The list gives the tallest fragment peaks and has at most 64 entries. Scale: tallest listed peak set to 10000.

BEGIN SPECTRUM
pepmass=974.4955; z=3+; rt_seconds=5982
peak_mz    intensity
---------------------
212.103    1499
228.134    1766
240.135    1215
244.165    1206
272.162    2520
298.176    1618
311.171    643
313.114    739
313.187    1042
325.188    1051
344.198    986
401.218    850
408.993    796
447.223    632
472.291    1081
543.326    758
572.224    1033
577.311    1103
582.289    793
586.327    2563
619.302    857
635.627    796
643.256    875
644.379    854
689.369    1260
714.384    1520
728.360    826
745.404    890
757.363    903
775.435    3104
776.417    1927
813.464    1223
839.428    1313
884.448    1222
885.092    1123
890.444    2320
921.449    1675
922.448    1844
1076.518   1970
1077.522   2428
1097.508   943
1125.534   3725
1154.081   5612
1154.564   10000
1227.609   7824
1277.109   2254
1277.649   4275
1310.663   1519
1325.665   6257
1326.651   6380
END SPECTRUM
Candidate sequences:
* GLTPVFGPYTRPTESELWDMWAVIR | 90%
Modified residues: none; Chemical formula: C136H201N33O37S; Theoretical neutral mass: 2920.4582 Da; Bonds covered: 9 of 24; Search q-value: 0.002; Protein's organism: Mus musculus; Measured neutral mass: 2920.465 Da
Annotated peaks: 244.165 a3+; 272.162 b3+; 298.176 int TPV; 344.198 int PVF; 401.218 int PVFG; 586.327 b11-H2O++; 644.379 y5+; 775.435 y6+; 890.444 y7+; 1076.518 y8+; 1077.522 y8+ isotope; 1125.534 y18++; 1154.081 y19++; 1227.609 y20++; 1277.109 y21++; 1325.665 y22++

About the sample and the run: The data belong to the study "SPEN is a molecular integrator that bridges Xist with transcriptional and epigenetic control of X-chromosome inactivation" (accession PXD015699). Organism: Mus musculus. Sample conditions: material: nuclear extract; extract: GFP-trap immunoprecipitate. Proteins were digested with trypsin. MS/MS on Q Exactive HF-X, fragmentation by HCD.